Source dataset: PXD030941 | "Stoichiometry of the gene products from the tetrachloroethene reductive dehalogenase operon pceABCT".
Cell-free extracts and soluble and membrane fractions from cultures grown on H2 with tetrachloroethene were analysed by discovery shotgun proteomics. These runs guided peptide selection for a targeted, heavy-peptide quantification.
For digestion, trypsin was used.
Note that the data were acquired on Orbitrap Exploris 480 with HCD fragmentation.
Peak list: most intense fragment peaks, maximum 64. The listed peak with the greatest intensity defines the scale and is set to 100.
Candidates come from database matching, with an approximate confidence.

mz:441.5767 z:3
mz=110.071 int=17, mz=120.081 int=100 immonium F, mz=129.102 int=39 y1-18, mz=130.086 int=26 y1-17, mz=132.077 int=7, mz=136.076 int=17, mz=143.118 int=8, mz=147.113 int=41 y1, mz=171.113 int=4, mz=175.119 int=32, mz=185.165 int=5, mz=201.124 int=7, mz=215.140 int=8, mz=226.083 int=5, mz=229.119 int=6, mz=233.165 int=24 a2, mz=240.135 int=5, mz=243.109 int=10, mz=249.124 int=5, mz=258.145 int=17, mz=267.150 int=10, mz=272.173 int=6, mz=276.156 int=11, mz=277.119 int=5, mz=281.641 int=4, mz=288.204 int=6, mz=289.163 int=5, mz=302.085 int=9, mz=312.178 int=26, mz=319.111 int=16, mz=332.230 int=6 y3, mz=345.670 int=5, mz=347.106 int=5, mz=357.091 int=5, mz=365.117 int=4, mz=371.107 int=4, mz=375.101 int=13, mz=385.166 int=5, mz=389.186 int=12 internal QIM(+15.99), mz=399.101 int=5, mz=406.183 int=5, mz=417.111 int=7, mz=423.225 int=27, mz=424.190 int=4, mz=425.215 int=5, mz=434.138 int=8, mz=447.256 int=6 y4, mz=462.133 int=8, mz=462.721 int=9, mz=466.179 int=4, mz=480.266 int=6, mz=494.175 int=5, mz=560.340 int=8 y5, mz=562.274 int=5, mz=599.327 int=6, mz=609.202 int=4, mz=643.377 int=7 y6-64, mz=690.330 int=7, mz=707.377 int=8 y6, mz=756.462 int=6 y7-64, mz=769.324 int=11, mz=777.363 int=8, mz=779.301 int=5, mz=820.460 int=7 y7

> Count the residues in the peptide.
Peptide length = 11 residues.

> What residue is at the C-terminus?
K (lysine).

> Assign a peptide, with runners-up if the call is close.
  FINQIM(+15.99)LDGKK [0.99]

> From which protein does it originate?
Small ribosomal subunit protein uS7 (rpsG, A0A857DEE8), residues 26 to 36.

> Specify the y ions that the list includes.
y1, y3, y4, y5, y6 and y7.

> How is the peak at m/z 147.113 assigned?
Ion y1 is the peak at m/z 147.113: the last residue (K), charge 1+.

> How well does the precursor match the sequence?
Calculated m/z: 441.5761; error: +1.4 ppm.